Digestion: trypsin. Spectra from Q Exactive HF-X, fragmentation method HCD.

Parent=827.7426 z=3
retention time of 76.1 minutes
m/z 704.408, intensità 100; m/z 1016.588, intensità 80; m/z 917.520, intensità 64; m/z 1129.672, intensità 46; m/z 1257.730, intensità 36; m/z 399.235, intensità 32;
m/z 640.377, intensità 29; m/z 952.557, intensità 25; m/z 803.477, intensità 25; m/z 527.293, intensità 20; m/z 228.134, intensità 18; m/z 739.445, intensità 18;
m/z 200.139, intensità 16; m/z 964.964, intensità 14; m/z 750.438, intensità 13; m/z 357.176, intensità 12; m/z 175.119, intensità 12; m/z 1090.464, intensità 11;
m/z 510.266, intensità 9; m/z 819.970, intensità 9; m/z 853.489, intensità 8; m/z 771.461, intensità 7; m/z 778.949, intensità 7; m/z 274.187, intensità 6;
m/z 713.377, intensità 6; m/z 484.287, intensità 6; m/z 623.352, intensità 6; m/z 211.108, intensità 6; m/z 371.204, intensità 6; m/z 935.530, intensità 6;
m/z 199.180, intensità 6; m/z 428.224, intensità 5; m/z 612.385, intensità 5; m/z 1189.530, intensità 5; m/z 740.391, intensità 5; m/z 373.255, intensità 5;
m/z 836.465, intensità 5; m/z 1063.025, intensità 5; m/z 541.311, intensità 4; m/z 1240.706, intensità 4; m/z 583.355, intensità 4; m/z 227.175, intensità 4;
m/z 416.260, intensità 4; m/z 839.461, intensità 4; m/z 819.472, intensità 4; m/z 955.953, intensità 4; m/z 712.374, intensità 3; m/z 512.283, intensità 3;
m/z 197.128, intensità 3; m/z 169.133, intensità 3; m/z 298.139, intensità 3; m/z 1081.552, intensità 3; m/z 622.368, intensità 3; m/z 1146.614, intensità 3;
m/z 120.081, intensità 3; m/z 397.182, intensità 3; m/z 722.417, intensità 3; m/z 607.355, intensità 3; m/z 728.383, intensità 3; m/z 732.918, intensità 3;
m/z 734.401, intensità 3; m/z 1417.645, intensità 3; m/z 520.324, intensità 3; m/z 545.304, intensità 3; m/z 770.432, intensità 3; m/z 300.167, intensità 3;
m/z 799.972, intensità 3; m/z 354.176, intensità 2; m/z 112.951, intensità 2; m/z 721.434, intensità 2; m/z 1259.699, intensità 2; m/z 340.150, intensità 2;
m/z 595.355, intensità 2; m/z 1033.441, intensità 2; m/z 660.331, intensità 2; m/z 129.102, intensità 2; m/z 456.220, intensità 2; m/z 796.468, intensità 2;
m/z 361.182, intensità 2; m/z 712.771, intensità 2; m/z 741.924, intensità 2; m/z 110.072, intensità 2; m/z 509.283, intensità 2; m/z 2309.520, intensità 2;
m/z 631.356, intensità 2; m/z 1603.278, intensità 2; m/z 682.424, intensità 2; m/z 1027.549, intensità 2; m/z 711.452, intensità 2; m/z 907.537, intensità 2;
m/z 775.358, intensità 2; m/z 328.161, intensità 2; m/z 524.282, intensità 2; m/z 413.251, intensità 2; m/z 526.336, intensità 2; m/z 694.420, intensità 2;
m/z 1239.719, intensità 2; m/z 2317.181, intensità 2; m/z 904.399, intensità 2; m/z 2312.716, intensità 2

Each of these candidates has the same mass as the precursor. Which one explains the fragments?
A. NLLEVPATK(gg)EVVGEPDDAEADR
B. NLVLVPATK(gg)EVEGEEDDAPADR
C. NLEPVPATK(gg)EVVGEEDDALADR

C, which is NLEPVPATK(gg)EVVGEEDDALADR. Matched ions (b and y): 5 for A, 5 for B and 14 for C.

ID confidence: 0.99
Explained peaks:
175.12 → y1
200.14 → a2
211.11 → b2-NH3
228.13 → b2
340.15 → b3-NH3
357.18 → b3
361.18 → y3
524.28 → b9-NH3++
527.29 → y5-H2O
545.30 → y5
660.33 → y6
775.36 → y7
904.40 → y8
955.95 → y17-H2O++
964.96 → y17++
1033.44 → y9
1063.03 → y19++
1090.46 → y10
1189.53 → y11
1417.65 → y13